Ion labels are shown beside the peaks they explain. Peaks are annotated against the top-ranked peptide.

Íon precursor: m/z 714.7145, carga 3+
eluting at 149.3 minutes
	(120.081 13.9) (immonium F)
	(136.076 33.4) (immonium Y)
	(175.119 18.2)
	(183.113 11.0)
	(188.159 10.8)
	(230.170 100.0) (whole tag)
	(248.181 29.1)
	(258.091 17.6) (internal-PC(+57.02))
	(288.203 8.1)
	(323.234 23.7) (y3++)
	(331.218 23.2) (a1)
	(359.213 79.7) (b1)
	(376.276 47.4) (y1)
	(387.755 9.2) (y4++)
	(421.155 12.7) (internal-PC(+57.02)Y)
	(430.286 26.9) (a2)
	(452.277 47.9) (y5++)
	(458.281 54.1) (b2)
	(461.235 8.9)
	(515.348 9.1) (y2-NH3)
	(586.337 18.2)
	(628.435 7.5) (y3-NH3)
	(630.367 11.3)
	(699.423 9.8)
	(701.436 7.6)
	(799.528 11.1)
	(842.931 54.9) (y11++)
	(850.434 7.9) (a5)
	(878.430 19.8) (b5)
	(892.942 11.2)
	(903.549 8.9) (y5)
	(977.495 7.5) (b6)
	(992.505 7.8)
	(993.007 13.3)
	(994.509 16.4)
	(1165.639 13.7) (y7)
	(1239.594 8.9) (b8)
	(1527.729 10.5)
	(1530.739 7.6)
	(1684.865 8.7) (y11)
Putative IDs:
1. (+229.16)-EVPC(+57.02)YVFDEELRK(+229.16) (almost certain, 99%)
Modified residues: a TMT 6/10/11-plex tag on the N-terminus, carbamidomethylation on C4 and a TMT 6/10/11-plex tag on K13
Calculated monoisotopic mass: 2141.1233 Da
Error: -0.7 ppm
Cleavages seen: 8 of 12
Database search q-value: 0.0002
Source protein: Cation-independent mannose-6-phosphate receptor (IGF2R, P11717)
Species: Homo sapiens
Order not fixed by the main ion series: P3-Y5, F7-D8, L11-R12

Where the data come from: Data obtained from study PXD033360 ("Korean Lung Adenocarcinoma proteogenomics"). The material is from Homo sapiens. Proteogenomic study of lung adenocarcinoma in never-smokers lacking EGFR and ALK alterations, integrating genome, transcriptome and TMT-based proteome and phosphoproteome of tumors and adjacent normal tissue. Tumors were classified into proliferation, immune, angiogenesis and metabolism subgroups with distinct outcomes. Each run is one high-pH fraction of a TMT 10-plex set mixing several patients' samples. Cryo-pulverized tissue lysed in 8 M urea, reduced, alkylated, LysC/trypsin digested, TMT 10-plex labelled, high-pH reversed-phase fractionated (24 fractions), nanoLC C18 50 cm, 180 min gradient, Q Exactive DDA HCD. The sample: material: lung tissue; clinical group: never-smoker lung adenocarcinoma without EGFR or ALK alteration; extract: tryptic peptides, high-pH reversed-phase fraction, global proteome; fraction: 9. Digested with trypsin. Fragmentation by HCD; spectra measured on Q Exactive.